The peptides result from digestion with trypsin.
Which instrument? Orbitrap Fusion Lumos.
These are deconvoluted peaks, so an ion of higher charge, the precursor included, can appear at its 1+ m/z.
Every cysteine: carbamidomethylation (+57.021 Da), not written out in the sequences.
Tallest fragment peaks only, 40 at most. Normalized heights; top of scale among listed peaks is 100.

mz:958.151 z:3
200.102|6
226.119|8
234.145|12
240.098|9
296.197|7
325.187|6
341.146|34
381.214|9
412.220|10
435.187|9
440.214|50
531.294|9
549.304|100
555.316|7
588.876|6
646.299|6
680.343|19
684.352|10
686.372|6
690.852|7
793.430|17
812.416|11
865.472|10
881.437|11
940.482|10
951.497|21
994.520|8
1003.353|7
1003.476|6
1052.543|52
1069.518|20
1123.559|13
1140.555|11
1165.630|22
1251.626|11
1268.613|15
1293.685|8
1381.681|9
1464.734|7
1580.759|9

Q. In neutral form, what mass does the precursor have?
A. Result 2871.431 Da; calc: (m/z − 1.00728) × 3.

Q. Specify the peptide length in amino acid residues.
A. Residues: 27.

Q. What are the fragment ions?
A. 234.145 (y2 +SK), 381.214 (y3 +F), 549.304 (y5 +PA), 680.343 (y6 +M), 793.430 (y7 +L), 951.497 (y9 +SA), 1052.543 (y10 +T), 1165.630 (y11 +I), 1293.685 (y12 +Q), 341.146 (b3 +DPQ), 440.214 (b4 +V), 881.437 (b9), 994.520 (b10 +L), 1123.559 (b11 +E), 1251.626 (b12 +Q), 531.294 (y5-H2O), 412.220 (a4), 200.102 (int. AQ), 226.119 (int. PQ), 325.187 (int. PQV), 555.316 (int. PGSSIL)

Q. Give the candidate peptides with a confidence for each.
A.
- DPQVPGSSILEQQEAQITSALMPAFSK [99%]

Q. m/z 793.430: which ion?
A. m/z 793.430 corresponds to y7, i.e. the last 7 residues (LMPAFSK), charge 1+.

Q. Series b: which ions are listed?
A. b3, b4, b9, b10, b11 and b12.